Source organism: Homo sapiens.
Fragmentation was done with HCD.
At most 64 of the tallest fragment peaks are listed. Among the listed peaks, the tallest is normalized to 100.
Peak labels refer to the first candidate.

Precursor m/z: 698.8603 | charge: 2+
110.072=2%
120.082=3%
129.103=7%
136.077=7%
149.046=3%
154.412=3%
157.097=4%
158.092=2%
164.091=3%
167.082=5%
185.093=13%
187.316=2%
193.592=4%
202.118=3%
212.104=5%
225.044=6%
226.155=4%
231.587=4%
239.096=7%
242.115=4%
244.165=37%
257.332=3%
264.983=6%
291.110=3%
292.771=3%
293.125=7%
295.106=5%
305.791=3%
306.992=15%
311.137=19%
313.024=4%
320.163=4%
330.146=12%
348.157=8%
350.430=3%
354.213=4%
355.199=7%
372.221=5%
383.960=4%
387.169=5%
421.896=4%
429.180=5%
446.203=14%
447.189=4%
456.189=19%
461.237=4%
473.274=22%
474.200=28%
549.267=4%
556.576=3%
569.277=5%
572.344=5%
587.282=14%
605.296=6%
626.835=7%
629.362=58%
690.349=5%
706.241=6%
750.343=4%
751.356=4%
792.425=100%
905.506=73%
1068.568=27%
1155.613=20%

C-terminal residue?
Lysine, K.

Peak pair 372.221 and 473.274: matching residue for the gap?
The gap is 101.053, which matches threonine (T), residue mass 101.048.

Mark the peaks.
792.425 -> y7+ | 905.506 -> y8+ | 629.362 -> y6+ | 244.165 -> y2+ | 474.200 -> b5-H2O+ | 1068.568 -> y9+ | 473.274 -> y4+ | 1155.613 -> y10+ | 311.137 -> b4-H2O+ | 587.282 -> b6-H2O+ | 185.093 -> internal PS | 330.146 -> internal PSY-H2O | 348.157 -> internal PSY | 136.077 -> imm(Y) | 626.835 -> y11++ | 129.103 -> y1-H2O+ | 355.199 -> y3-NH3+ | 605.296 -> b6+ | 372.221 -> y3+ | 690.349 -> p-NH3++ | 167.082 -> internal PS-H2O | 572.344 -> y5+ | 320.163 -> internal YGV | 750.343 -> b7-H2O+ | 461.237 -> internal PSYL | 354.213 -> y3-H2O+ | 157.097 -> internal GV | 226.155 -> y2-H2O+ | 242.115 -> b3+

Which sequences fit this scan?
#1 SGPSYLYGVTQPK, confident

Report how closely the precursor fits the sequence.
Taking 698.8590 as the calculated m/z, the error equals +1.9 ppm.

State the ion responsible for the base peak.
The m/z 792.425 peak is y7+, meaning the last 7 residues (YGVTQPK), charge 1+.